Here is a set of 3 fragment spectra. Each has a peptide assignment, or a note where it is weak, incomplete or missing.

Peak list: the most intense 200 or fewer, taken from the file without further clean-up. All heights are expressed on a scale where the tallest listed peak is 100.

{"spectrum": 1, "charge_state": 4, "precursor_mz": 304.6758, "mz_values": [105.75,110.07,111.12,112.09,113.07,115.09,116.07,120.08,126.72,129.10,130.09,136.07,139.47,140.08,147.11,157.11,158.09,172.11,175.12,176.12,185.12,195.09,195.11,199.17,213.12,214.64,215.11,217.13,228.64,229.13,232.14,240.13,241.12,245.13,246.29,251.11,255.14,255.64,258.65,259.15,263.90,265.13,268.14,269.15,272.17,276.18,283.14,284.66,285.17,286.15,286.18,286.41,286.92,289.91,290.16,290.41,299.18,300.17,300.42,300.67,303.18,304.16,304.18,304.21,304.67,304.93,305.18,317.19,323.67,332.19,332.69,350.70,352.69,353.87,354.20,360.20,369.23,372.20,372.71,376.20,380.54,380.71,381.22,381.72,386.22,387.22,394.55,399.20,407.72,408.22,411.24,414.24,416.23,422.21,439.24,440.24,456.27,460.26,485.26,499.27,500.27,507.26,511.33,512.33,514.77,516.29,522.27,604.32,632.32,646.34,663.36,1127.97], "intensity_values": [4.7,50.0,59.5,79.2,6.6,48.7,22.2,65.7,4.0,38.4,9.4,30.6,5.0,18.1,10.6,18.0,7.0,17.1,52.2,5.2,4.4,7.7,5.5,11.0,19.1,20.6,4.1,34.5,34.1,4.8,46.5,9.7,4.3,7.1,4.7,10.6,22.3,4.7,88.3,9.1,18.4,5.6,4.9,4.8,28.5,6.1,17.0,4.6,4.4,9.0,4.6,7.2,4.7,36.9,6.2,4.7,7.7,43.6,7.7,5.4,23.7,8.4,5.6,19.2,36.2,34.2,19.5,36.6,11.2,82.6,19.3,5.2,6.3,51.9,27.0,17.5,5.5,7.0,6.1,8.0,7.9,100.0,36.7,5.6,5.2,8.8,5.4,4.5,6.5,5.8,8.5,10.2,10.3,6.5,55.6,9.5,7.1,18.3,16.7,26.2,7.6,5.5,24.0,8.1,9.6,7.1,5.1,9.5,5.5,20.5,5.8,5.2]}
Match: RE[Methyl]RPFGGR[Methyl]GR (possible, 45%); or RER[Methyl]PFGGR[Methyl]GR (unlikely, 25%); or R[Methyl]ERPFGGR[Methyl]GR (unlikely, 20%)
Peak labels (first sequence): {"112.09": "Imm-R-NH3", "120.08": "Imm-F", "157.11": "y1-H2O", "158.09": "y1-NH3", "175.12": "y1", "176.12": "y1 isotope", "215.11": "y2-NH3", "217.13": "PF-CO internal", "228.64": "b3++", "232.14": "y2", "245.13": "PF internal", "258.65": "y5++", "259.15": "y5++ isotope", "272.17": "a2", "283.14": "b2-NH3", "300.17": "b2", "300.42": "prec-NH3++++", "300.67": "prec-NH3++++ isotope", "323.67": "y6-NH3++", "332.19": "y6++", "332.69": "y6++ isotope", "350.70": "b5++", "353.87": "y9+++", "354.20": "y9+++ isotope", "372.20": "y7-NH3++", "380.71": "y7++", "381.22": "y7++ isotope", "381.72": "y7++ 2nd isotope", "399.20": "b7-NH3++", "407.72": "b7++", "408.22": "b7++ isotope", "439.24": "b3-NH3", "440.24": "b3-NH3 isotope", "456.27": "b3", "499.27": "y5-NH3", "500.27": "y5-NH3 isotope", "516.29": "y5", "646.34": "y6-NH3", "663.36": "y6"}

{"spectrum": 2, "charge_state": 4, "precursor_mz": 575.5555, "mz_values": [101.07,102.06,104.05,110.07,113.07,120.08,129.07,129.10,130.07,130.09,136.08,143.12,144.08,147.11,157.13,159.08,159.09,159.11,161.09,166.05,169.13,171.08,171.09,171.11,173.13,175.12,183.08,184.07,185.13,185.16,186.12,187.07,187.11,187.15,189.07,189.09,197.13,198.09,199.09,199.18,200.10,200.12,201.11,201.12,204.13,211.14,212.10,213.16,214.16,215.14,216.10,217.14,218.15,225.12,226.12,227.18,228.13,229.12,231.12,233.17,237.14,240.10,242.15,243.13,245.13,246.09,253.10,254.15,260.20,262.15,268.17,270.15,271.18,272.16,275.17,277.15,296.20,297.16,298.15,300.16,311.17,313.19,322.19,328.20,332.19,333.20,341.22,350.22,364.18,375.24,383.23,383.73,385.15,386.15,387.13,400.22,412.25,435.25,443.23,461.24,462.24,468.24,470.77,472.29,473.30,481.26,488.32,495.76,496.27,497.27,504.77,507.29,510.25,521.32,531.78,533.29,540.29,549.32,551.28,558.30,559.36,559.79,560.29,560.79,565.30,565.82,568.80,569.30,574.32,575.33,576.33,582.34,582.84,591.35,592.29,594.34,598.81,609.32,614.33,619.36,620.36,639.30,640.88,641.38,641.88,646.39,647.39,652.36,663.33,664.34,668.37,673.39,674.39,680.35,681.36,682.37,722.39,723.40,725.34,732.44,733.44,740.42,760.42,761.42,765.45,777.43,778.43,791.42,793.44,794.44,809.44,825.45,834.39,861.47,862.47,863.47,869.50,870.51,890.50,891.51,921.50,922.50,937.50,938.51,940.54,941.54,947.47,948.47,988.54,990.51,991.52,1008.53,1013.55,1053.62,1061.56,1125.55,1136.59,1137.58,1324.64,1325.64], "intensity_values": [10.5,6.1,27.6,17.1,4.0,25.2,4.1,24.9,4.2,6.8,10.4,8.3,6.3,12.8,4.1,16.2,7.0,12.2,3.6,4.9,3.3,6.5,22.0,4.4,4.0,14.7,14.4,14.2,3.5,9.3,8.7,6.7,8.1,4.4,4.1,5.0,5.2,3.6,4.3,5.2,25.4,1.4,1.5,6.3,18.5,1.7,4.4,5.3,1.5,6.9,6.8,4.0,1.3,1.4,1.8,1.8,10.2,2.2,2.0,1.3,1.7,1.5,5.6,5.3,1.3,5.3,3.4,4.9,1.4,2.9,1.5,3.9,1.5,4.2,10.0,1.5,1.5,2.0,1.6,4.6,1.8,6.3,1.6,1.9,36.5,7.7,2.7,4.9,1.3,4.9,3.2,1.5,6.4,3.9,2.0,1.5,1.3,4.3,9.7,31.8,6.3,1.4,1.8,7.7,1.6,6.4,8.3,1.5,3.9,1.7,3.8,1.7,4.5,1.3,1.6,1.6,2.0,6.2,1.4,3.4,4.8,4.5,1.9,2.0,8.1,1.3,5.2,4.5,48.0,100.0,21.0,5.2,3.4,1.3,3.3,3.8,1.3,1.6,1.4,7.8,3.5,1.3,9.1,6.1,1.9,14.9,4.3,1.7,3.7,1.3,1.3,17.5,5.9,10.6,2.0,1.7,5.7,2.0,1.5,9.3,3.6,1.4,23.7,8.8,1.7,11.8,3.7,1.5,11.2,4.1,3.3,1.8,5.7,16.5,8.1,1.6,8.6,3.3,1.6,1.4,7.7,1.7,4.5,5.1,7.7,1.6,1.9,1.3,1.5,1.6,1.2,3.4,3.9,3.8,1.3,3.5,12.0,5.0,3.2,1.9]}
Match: AQLVHMLQSAGMGLTSVLEGAGK at M+1 (confident, 99%)
Mods: none
Peak labels: {"101.07": "Imm-Q", "102.06": "Imm-E", "104.05": "Imm-M", "110.07": "Imm-H", "129.10": "y1-H2O", "130.09": "y1-NH3", "147.11": "y1", "183.08": "b2-NH3", "186.12": "y2-H2O", "187.11": "y2-NH3", "198.09": "SAG-H2O internal", "200.10": "b2", "201.11": "b2 isotope", "204.13": "y2", "216.10": "SAG internal", "246.09": "GMG internal", "254.15": "GLT-H2O internal", "272.16": "GLT internal", "275.17": "y3", "300.16": "LEG internal", "313.19": "b3", "332.19": "y4", "333.20": "y4 isotope", "341.22": "QLV internal", "350.22": "LVH internal", "400.22": "LQSA internal", "412.25": "b4", "443.23": "y5-H2O", "461.24": "y5", "462.24": "y5 isotope", "481.26": "LVHM internal", "495.76": "b9-H2O++", "496.27": "b9-H2O++ isotope", "504.77": "b9++", "507.29": "y11-H2O++", "521.32": "a5", "531.78": "b10-NH3++", "540.29": "b10++", "549.32": "b5", "559.79": "b11-H2O++", "568.80": "b11++", "569.30": "b11++ isotope", "663.33": "b6-NH3", "673.39": "y7", "674.39": "y7 isotope", "680.35": "b6", "681.36": "b6 isotope", "682.37": "b6 2nd isotope", "760.42": "y8", "761.42": "y8 isotope", "765.45": "a7", "793.44": "b7", "794.44": "b7 isotope", "861.47": "y9", "862.47": "y9 isotope", "863.47": "y9 2nd isotope", "921.50": "b8", "922.50": "b8 isotope", "990.51": "b9-H2O", "991.52": "b9-H2O isotope", "1008.53": "b9", "1013.55": "y11-H2O", "1061.56": "b10-H2O", "1136.59": "b11", "1137.58": "b11 isotope", "1324.64": "b13", "1325.64": "b13 isotope"}

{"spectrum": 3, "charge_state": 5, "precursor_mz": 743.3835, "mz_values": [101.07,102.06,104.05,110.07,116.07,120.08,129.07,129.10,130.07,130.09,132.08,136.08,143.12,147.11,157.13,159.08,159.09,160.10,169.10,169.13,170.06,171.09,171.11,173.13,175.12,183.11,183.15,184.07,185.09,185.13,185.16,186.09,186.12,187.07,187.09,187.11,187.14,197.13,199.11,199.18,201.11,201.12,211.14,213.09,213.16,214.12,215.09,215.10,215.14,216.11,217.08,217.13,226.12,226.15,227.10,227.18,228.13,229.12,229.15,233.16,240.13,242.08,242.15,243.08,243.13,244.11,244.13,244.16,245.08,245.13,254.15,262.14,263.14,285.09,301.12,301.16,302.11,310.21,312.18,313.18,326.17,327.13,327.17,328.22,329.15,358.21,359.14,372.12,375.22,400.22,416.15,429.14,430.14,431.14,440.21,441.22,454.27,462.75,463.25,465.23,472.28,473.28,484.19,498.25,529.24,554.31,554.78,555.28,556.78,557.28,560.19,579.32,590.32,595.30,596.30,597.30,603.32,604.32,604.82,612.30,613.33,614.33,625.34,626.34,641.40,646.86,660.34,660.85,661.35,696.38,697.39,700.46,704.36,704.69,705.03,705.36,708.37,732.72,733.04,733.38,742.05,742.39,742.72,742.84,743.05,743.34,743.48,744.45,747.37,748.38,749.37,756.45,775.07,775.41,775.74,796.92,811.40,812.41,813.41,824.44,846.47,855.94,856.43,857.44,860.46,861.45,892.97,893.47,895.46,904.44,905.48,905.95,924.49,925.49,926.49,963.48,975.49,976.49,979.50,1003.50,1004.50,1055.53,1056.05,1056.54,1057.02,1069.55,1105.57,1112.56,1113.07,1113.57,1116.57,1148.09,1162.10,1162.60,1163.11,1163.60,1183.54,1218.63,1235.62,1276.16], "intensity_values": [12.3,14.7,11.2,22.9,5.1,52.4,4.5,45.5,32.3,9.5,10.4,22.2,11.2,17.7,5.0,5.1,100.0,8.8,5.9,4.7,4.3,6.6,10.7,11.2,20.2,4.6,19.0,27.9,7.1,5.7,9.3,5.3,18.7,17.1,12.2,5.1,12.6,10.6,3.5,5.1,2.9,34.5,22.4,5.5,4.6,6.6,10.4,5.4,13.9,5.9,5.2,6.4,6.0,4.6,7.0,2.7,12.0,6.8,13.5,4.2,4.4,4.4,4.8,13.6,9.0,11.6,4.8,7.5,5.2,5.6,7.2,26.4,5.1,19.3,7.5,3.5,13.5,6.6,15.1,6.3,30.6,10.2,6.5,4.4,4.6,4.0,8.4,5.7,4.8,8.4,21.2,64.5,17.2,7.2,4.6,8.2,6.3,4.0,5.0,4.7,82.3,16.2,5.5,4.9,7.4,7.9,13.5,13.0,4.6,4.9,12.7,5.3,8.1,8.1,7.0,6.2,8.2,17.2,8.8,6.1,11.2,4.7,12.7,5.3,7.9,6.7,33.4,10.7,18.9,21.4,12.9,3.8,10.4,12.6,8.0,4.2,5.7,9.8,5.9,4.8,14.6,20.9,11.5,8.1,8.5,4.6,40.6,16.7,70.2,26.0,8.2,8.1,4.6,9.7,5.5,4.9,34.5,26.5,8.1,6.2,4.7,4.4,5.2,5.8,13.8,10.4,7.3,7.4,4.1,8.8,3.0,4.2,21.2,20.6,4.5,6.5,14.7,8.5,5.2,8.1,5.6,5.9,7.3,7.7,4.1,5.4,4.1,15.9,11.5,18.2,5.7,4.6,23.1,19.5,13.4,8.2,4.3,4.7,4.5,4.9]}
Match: GKDVNVPFHNVLPMVHPNDLVIGGWDISGMPLDK at M+2 (confident, 99%)
Mods: none
Peak labels: {"104.05": "Imm-M", "110.07": "Imm-H", "120.08": "Imm-F", "129.10": "y1-H2O", "130.09": "y1-NH3", "147.11": "y1", "159.09": "Imm-W", "160.10": "Imm-W isotope", "169.10": "b2-NH3", "186.12": "b2", "228.13": "IGG internal", "244.13": "y2-H2O", "262.14": "y2", "263.14": "y2 isotope", "301.16": "b3", "310.21": "VLP internal", "326.17": "PLD internal", "327.13": "PND internal", "327.17": "PLD internal isotope", "329.15": "DVN internal", "359.14": "GWD internal", "375.22": "y3", "400.22": "b4", "416.15": "GGWD internal", "440.21": "PNDL internal", "454.27": "y4-H2O", "465.23": "PMVH internal", "472.28": "y4", "473.28": "y4 isotope", "554.78": "b10++", "555.28": "b10++ isotope", "595.30": "b11-H2O++", "603.32": "y5", "604.32": "b11++", "604.82": "b11++ isotope", "613.33": "b6", "614.33": "b6 isotope", "660.34": "y6", "660.85": "b12++", "661.35": "y6 isotope", "704.36": "b19+++", "704.69": "b19+++ isotope", "705.03": "b19+++ 2nd isotope", "705.36": "b19+++ 3rd isotope", "747.37": "y7", "748.38": "y7 isotope", "749.37": "y7 2nd isotope", "775.07": "b21+++", "775.41": "b21+++ isotope", "775.74": "b21+++ 2nd isotope", "824.44": "b15++", "857.44": "b8", "860.46": "y8", "892.97": "b16++", "975.49": "y9", "976.49": "y9 isotope", "1056.05": "b19++", "1056.54": "b19++ isotope", "1112.56": "b20++", "1113.07": "b20++ isotope", "1113.57": "b20++ 2nd isotope", "1162.10": "b21++", "1162.60": "b21++ isotope", "1163.11": "b21++ 2nd isotope", "1218.63": "b22++"}

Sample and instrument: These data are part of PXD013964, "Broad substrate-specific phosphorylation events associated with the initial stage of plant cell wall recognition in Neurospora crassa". The analysed material came from Neurospora crassa. Digestion was done with trypsin. Acquired on Q Exactive.